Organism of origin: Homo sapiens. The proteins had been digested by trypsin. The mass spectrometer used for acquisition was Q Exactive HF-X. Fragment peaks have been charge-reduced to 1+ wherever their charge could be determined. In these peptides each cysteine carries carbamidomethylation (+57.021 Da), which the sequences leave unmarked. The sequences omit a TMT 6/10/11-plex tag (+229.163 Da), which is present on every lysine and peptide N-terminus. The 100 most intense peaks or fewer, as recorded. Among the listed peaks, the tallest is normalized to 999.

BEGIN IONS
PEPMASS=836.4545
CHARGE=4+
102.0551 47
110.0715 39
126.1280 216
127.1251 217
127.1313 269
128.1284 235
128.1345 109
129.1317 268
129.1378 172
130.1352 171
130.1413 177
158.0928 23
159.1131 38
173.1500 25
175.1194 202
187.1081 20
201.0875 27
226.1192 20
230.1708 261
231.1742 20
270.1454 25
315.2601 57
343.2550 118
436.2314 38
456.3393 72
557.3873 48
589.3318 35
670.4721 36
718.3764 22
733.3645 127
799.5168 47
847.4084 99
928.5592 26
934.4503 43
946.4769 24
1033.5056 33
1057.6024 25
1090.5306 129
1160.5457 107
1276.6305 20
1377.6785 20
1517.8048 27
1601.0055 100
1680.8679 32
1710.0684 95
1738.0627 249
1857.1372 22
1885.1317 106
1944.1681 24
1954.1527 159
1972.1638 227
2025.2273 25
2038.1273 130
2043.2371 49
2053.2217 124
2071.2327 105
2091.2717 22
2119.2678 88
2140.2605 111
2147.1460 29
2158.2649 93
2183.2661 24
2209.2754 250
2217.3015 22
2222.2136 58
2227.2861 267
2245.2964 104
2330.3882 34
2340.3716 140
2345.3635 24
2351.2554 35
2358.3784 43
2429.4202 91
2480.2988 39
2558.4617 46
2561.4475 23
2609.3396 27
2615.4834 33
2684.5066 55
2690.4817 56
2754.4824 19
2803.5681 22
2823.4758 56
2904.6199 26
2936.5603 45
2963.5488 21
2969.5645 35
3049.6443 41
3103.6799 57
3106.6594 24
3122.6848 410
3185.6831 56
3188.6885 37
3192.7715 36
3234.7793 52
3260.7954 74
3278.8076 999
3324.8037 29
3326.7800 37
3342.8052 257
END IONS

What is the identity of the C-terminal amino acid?
Arginine [R].

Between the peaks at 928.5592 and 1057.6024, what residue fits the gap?
The spacing comes out at 129.0432. That corresponds to glutamate (E), residue mass 129.0426.

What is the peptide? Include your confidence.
{"LITLEEEM(ox)TKYKPESEELTAER": 0.99}

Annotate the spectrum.
102.06 Imm-E; 126.13 reporter ion; 127.13 reporter ion; 127.13 reporter ion; 128.13 reporter ion; 128.13 reporter ion; 129.13 reporter ion; 129.14 reporter ion; 130.14 reporter ion; 130.14 reporter ion; 158.09 y1-NH3; 175.12 y1; 230.17 intact tag; 231.17 intact tag isotope; 315.26 a1; 343.26 b1; 456.34 b2; 557.39 b3; 589.33 y5; 670.47 b4; 718.38 y6; 799.52 b5; 928.56 b6; 934.45 y8; 1057.60 b7; 1160.55 y10; 1517.80 y11; 1680.87 y12; 2038.13 y13; 2119.27 b12-CH4SO; 2183.27 b12; 2222.21 y15-CH4SO; 2345.36 b14-CH4SO; 2351.26 y16-CH4SO; 2480.30 y17-CH4SO; 2561.45 b16-CH4SO; 2609.34 y18-CH4SO; 2690.48 b17-CH4SO; 2754.48 b17; 2803.57 b18-CH4SO; 2823.48 y20-CH4SO; 2904.62 b19-CH4SO; 2936.56 y21-CH4SO; 3342.81 precursor

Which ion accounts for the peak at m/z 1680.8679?
The peak at m/z 1680.8679 belongs to y12, i.e. the last 12 residues (YKPESEELTAER), charge 1+.

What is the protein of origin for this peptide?
Protein disulfide-isomerase (P4HB, P07237), residues 317 to 338.

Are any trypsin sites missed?
1 missed: after K10.

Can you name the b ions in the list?
b1, b2, b3, b4, b5, b6, b7, b12 and b17.